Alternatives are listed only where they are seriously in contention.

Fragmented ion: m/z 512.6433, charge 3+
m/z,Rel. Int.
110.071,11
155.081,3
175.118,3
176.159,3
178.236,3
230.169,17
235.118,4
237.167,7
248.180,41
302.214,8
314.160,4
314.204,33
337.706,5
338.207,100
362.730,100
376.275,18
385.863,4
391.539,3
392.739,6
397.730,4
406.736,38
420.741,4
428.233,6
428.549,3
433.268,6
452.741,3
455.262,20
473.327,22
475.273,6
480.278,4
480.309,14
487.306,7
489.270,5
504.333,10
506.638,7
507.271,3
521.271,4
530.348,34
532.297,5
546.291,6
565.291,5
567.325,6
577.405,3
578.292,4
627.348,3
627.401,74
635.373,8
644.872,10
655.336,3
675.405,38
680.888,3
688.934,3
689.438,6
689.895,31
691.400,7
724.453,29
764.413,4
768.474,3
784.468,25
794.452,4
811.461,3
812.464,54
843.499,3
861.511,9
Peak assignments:
- 376.28: y1 +K[TMT6plex]
- 473.33: y2 +P
- 237.17: y2(2+)
- 530.35: y3 +G
- 627.40: y4 +P
- 314.20: y4(2+)
- 455.26: b5(2+)
- 532.30: b7(2+) +PG
- 506.64: precursor-H2O(3+)
- 230.17: intact tag
Likeliest peptide: MYK[TMT6plex]TRPGPK[TMT6plex]
Match confidence: highly likely
Other candidates: n/a
Modified residues: a TMT 6/10/11-plex tag on K3 and a TMT 6/10/11-plex tag on K9 | Calculated monoisotopic mass: 1534.9059 Da | Mass error: +1.4 ppm | Bonds covered: 4 of 8 | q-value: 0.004 | Protein's organism: Felis catus

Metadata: The biological material was derived from Felis catus. Experimental condition: material: kidney cortex. Protease for the digest: trypsin. Run on Orbitrap Fusion Lumos.